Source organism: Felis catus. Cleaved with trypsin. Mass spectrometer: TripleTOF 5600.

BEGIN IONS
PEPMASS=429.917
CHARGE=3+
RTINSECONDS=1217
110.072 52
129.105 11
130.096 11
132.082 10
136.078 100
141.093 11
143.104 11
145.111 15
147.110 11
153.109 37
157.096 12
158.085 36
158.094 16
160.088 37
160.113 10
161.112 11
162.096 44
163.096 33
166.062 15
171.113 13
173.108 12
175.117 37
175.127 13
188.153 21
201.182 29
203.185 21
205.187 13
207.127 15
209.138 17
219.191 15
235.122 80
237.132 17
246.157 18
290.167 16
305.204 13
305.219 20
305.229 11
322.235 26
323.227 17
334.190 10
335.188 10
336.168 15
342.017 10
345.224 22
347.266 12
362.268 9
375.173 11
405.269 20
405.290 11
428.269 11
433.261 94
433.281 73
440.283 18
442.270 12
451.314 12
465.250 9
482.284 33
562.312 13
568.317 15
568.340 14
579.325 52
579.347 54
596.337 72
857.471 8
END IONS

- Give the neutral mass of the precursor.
  Result 1286.729 Da; calc: (m/z − 1.00728) × 3.

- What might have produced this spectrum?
  (itraq8)-QYLPHVAR
Reliability: 99%

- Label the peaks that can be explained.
  imm(H) 110.072, imm(Y) 136.078, y1-NH3 158.094, y1 175.117, y2 246.157, y5²⁺ 290.167, int. PHV 334.190, y3 345.224, a1 405.269, y4-NH3 465.250, y4 482.284, y5-NH3 562.312, a2 568.340, y5 579.347, b2 596.337

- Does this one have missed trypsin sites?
  Zero.